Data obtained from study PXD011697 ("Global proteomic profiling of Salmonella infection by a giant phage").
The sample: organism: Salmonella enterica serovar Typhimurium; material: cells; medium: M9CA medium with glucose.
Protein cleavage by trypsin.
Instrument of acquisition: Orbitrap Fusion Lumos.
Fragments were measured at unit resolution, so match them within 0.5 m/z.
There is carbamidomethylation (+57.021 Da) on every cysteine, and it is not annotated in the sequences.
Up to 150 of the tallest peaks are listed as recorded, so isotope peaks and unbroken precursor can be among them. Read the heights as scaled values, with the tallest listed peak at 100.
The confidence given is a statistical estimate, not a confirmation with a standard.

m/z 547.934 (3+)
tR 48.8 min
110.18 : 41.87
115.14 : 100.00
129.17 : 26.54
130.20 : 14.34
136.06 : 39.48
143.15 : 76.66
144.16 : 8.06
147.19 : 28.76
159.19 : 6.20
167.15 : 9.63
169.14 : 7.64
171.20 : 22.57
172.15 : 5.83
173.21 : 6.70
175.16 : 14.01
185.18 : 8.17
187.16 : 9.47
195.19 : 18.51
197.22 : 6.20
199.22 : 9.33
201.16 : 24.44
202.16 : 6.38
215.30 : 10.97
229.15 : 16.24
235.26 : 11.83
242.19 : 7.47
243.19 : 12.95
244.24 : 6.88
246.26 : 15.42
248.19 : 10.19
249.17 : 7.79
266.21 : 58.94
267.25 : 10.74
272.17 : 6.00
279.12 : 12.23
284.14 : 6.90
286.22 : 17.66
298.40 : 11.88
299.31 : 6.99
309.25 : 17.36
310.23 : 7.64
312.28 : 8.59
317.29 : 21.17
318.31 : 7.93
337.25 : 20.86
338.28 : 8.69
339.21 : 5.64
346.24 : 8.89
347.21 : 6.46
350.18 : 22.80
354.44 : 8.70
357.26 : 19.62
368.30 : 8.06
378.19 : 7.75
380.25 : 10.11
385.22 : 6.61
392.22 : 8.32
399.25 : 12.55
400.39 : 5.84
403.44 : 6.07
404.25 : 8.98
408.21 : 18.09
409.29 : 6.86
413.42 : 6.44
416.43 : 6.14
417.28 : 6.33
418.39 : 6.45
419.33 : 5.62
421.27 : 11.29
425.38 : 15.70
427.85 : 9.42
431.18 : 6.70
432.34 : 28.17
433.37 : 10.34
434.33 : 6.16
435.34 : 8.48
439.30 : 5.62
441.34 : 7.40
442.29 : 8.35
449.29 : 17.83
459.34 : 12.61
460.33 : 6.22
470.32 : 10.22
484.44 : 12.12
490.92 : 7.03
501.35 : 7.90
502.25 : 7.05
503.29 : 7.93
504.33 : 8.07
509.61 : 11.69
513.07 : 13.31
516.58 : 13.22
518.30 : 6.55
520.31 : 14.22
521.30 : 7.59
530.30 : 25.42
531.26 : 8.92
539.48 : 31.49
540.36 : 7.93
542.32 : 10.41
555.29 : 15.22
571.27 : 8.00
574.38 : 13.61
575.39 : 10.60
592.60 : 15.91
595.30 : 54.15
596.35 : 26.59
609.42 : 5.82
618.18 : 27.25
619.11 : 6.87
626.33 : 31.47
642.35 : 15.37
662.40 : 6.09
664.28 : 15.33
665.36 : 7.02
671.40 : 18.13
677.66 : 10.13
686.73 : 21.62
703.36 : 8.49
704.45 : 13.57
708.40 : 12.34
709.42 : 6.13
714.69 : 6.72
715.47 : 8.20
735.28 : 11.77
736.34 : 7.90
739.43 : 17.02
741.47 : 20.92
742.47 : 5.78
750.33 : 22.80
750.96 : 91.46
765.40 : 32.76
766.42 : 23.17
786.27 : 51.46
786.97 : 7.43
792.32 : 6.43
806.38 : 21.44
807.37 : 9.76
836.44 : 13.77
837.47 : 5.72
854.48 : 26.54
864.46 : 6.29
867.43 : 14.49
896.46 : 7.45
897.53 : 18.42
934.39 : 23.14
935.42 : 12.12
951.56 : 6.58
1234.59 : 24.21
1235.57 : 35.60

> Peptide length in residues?
Residues: 17.

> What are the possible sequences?
AAAGHPGEDAGLYDAVK
Confidence in the match: 0.99

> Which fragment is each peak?
147.19 (y1), 246.26 (y2), 317.29 (y3), 159.19 (y3++), 432.34 (y4), 595.30 (y5), 708.40 (y6), 765.40 (y7), 836.44 (y8), 951.56 (y9), 1234.59 (y12), 750.33 (y15++), 786.27 (y16++), 143.15 (b2), 408.21 (b5), 346.24 (b8++), 806.38 (b9), 439.30 (b10++), 934.39 (b11), 229.15 (y2-NH3), 115.14 (a2), 380.25 (a5), 110.18 (H immonium), 136.06 (Y immonium), 409.29 (b5 13C), 433.37 (y4 13C), 596.35 (y5 13C), 709.42 (y6 13C), 807.37 (b9 13C), 837.47 (y8 13C), 935.42 (b11 13C)